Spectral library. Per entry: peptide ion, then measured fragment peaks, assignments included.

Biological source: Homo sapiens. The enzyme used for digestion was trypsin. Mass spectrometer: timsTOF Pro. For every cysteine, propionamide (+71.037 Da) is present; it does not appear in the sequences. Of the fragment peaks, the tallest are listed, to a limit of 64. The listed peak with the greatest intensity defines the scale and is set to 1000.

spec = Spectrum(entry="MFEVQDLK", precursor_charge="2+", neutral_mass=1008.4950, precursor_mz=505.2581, masses=[215.943,244.092,249.126,251.123,260.199,277.121,279.117,294.149,313.161,339.163,343.164,355.166,357.179,362.194,375.226,376.188,394.150,402.254,405.179,408.164,408.189,410.169,422.243,428.253,450.238,453.795,454.198,459.223,469.249,472.208,482.310,485.274,486.264,487.261,503.178,503.285,521.214,540.271,543.298,569.271,573.262,577.774,585.293,585.323,601.261,602.352,616.258,619.277,620.264,633.284,653.391,672.331,684.294,695.376,696.348,704.362,713.384,714.367,731.394,732.362,785.421,842.443,878.465,888.447], heights=[27,55,46,296,89,189,80,23,24,34,211,39,83,23,181,67,23,24,25,91,43,43,27,29,23,23,122,26,29,204,24,178,273,37,32,331,24,42,34,23,48,23,71,27,34,357,26,96,26,25,29,43,31,24,24,32,205,31,1000,32,40,43,756,33], ion=["","int QD","int FE-CO","a2+","y2+","int FE","b2+","","","","int VQD","","int EVQ","","y3+","int FEV","","","","b3+","","","","","","","","","","int EVQD","","y4-H2O+","","","","y4+","","","","","","","","y5-NH3+","","y5+","","","","","","","","","","","y6-H2O+","y6-NH3+","y6+","","","","y7+",""])
Probability: 99%

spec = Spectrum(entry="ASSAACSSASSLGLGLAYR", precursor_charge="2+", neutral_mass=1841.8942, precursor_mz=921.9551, masses=[218.095,299.139,299.208,317.149,338.185,345.139,358.181,370.172,388.182,395.192,400.198,409.217,416.223,442.153,442.275,475.232,526.211,526.229,528.247,539.206,544.221,562.226,578.222,579.325,603.299,604.242,613.248,653.345,692.410,700.363,702.304,734.828,736.286,749.429,764.380,781.348,789.318,806.375,839.895,862.510,867.383,887.397,910.383,912.428,912.512,912.896,913.416,914.916,915.402,923.919,924.402,934.438,945.528,949.549,996.440,1027.932,1036.574,1107.609,1188.463,1194.647,1281.681,1293.559,1455.719,1457.721], heights=[120,170,133,146,453,136,133,145,269,138,161,372,132,174,115,118,151,220,159,126,144,362,209,672,143,119,139,115,365,185,162,122,157,1000,150,122,254,121,122,156,211,122,174,379,120,143,214,133,132,118,669,243,139,452,114,756,546,229,119,301,396,230,296,157], ion=["","b4-H2O+","","b4+","y2+","","","b5-H2O+","b5+","","","y3+","","","","","","","","","b6-H2O+","b6+","","y5+","","","","","y6+","","","","b8+","y7+","","","b9-H2O+","","","y8+","","","","","","","","","","","","","","y9+","","","y10+","y11+","","y12+","y13+","","y14+",""])
Probability: 99%

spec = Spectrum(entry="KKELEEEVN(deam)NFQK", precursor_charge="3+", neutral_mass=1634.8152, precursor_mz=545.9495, masses=[241.083,258.144,259.093,326.160,368.231,370.698,375.693,377.146,379.211,386.239,421.221,422.241,429.733,434.727,435.224,443.730,470.262,471.255,479.265,480.246,482.299,484.258,493.265,497.272,499.322,500.275,505.207,506.199,519.258,528.263,534.271,534.936,536.282,540.276,550.775,587.243,600.371,606.297,607.798,608.299,610.352,611.343,626.316,628.365,629.310,633.300,634.283,651.309,712.390,732.372,733.350,739.397,740.389,750.378,755.357,757.411,758.358,861.407,868.443,869.429,879.420,886.451,985.518,1008.458], heights=[25,30,28,25,30,33,23,49,40,34,39,107,63,34,47,84,27,28,67,30,25,29,43,68,60,25,36,23,47,50,35,38,146,78,25,30,28,23,23,43,73,34,49,120,26,29,103,1000,24,31,43,60,66,306,37,139,36,56,41,80,117,306,43,43], ion=["int EE-H2O","y2-NH3+","int EE","y5++","b3-H2O+","b6-NH3++","y6++","int N(deam)NF","b6++","b3+","","y3+","","b7-H2O++","","b7++","","","","","b4-NH3+","b8-H2O++","b8++","","b4+","int KELE","int N(deam)NFQ","","y4-NH3+","","","","y4+","parent-NH3+++","b9++","","a5+","","b10++","","b5-H2O+","b5-NH3+","","b5+","","","y5-NH3+","y5+","","","y6-NH3+","b6-H2O+","b6-NH3+","y6+","","b6+","","y7-H2O+","b7-H2O+","b7-NH3+","y7+","b7+","b8+","y8+"])
Probability: 98%

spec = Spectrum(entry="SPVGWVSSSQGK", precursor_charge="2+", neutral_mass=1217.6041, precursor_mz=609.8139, masses=[284.161,313.117,315.171,341.185,345.225,355.127,357.141,369.186,382.144,397.173,419.226,458.310,466.197,471.219,481.255,483.186,499.270,501.229,506.265,527.263,529.346,547.296,555.229,564.807,566.298,566.795,575.281,586.279,593.289,601.307,601.799,619.324,630.396,650.299,672.293,675.328,676.348,686.309,692.319,692.354,706.357,717.426,763.384,786.407,790.367,791.382,792.378,804.456,805.406,820.404,861.455,878.429,900.491,901.479,918.497,920.517,929.426,935.461,949.448,1029.531,1030.520,1034.526,1047.538,1062.536], heights=[129,101,80,152,547,87,71,98,115,88,121,264,103,73,73,79,209,122,144,189,364,81,134,70,143,145,74,82,471,81,102,111,677,95,85,79,96,73,359,556,80,924,81,73,80,79,128,805,390,294,92,237,85,183,567,74,184,1000,116,201,284,228,894,77], ion=["b3+","","y3-NH3+","b4+","","","","","","","y4+","","","","","","a5+","","y5+","b5+","","","","","y11++","y11++ 13C","y6-H2O+","","y6+","parent-NH3++","","","","","","y7-NH3+","","","","y7+","","","","","","","","","","","","y8+","","","","","","y9+","","","","y10+","",""])
Probability: 99%